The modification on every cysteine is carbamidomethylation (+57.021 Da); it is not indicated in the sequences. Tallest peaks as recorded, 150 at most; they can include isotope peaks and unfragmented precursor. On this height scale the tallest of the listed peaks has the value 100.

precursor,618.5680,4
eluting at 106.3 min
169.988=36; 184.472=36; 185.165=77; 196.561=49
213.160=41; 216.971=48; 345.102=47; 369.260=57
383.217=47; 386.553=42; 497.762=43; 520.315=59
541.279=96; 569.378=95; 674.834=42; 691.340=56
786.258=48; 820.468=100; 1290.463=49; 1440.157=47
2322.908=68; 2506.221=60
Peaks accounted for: 520.315 y4; 213.160 b2; 369.260 b3; 497.762 b8^2; 541.279 b9^2; 691.340 b11^2; 185.165 a2; 345.102 int(DND)
Sequence: VIRHPNYNSWNIDNDIM(ox)LIK
ID confidence: 0.90
Modified residues: oxidation on M17; Chemical formula: C110H171N31O32S; Monoisotopic mass: 2470.2427 Da; Mass error: +0.1 ppm; Intensity explained: 38%; Backbone bonds with an ion: 6 of 19; Observed mass: 2470.243 Da; Order not fixed by the main ion series: V1-I2, H4-N8, W10-N11, I12-I16, M17-K20

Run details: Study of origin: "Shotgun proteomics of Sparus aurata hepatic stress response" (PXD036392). The sample is from Sparus aurata. For digestion, trypsin was used. The measurements were made on Q Exactive.